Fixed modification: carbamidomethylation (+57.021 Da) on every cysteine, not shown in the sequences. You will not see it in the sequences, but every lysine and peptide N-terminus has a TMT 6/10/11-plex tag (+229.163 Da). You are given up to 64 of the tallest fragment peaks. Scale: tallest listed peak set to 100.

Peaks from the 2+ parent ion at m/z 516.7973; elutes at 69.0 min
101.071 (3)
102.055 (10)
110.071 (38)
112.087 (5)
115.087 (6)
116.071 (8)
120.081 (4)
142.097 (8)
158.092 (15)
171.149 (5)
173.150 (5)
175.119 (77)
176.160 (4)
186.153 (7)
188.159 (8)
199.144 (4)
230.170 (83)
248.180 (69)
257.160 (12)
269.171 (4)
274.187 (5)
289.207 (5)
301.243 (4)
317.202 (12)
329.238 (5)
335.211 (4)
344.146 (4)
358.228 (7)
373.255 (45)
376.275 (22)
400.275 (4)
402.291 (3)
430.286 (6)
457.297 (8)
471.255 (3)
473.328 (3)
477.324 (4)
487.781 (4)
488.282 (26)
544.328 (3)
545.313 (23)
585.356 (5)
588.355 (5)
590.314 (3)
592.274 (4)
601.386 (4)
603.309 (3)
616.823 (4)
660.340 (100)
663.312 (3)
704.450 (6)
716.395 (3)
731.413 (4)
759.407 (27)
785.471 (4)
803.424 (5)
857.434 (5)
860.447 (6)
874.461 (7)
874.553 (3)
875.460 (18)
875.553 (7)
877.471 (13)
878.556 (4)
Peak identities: 660.340 is b4, 230.170 is tag ion, 175.119 is y1, 373.255 is y3, 759.407 is b5, 488.282 is y4, 545.313 is b3, 158.092 is y1-NH3, 257.160 is y2-NH3, 317.202 is b1, 430.286 is b2, 112.087 is immonium R-NH3, 274.187 is y2, 289.207 is a1, 171.149 is int VV-CO, 199.144 is int VV, 731.413 is a5, 344.146 is int IDD, 603.309 is y5, 716.395 is y6, 471.255 is y4-NH3, 402.291 is a2
Interpretation: SIDDVVR 99%
Molecular formula: C41[13C]4H78N11[15N]O15; Calculated mass: 1031.5814 Da; Matched intensity: 57%; Cleavages seen: 6 of 6; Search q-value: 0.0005; From protein: Menin (Men1, O88559); Location: 15-21; Species: Mus musculus; Precursor neutral mass: 1031.580 Da

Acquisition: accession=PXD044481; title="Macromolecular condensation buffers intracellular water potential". organism=Mus musculus. Conditions of this sample: material: primary lung fibroblasts; tmt channels: control, hypoosmotic, hyperosmotic, low temperature, high temperature (duplicates) mixed in one run. The proteins were cleaved with trypsin. Note that the data were acquired on Q Exactive with HCD fragmentation.